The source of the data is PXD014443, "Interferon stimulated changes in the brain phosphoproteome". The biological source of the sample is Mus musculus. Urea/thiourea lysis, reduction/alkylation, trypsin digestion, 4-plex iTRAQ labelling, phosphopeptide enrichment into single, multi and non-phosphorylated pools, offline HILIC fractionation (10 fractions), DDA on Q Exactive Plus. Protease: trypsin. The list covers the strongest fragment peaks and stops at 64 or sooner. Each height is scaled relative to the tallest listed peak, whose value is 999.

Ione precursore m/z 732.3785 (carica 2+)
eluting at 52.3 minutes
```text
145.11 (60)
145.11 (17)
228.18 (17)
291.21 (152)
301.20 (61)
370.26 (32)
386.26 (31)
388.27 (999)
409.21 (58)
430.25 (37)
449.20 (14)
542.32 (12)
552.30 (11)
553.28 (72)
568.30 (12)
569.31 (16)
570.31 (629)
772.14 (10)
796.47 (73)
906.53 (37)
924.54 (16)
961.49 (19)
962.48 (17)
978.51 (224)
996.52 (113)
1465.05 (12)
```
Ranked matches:
1. [iTRAQ4plex]-ERGT[Phospho]PPVDPK[iTRAQ4plex] [90%]
Formula: C55[13C]6H103N16[15N]2O21P | Backbone bonds with an ion: 4 of 9 | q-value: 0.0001 | Precursor neutral mass: 1462.742 Da | Residues whose order the peaks leave open: E1-R2, G3-T4, P5-D8
Interpreted peaks: 291.21 y1, 388.27 y2, 796.47 y6, 430.25 b2, 370.26 y2-18, 570.31 b4-98, 978.51 b8-98, 409.21 internal PPVD, 145.11 tag ion